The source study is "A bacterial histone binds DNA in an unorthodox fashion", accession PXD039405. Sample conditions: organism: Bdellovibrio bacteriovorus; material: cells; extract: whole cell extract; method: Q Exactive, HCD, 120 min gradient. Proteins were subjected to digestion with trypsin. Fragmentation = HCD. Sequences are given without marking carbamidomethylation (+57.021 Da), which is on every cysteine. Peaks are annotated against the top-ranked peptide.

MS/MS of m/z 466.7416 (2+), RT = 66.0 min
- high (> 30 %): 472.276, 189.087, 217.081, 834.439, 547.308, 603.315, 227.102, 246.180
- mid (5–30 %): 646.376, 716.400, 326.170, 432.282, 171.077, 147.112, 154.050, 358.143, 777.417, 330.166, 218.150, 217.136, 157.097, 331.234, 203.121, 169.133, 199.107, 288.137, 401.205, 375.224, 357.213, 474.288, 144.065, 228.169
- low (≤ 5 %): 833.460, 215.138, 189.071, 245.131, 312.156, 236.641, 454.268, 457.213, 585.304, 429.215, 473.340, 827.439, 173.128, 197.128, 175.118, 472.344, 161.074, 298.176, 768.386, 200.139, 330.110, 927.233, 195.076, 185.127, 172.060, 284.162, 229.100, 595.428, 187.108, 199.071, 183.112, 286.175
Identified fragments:
- 147.112: y1
- 246.180: y2
- 375.224: y3
- 472.276: y4
- 236.641: y4++
- 603.315: y5
- 716.400: y6
- 217.081: b2
- 330.166: b3
- 228.169: y2-H2O
- 357.213: y3-H2O
- 454.268: y4-H2O
- 585.304: y5-H2O
- 827.439: y7-H2O
- 199.071: b2-H2O
- 312.156: b3-H2O
- 189.087: a2
- 199.107: int(PE-CO)
- 217.136: int(IM-CO)
- 227.102: int(PE)
- 229.100: int(MP)
- 245.131: int(IM)
- 326.170: int(PEV)
- 358.143: int(MPE)
- 457.213: int(MPEV)
Suggested sequence: SEIMPEVK
Match probability: 0.99
Mods: none
Chemical formula: C40H69N9O14S
Monoisotopic mass: 931.4685 Da
Matched intensity: 61%
From protein: Membrane protein insertase YidC (yidC, Q6MGL3)
Location: 267-274
Taxon: Bdellovibrio bacteriovorus
Order not fixed by the main ion series: S1-E2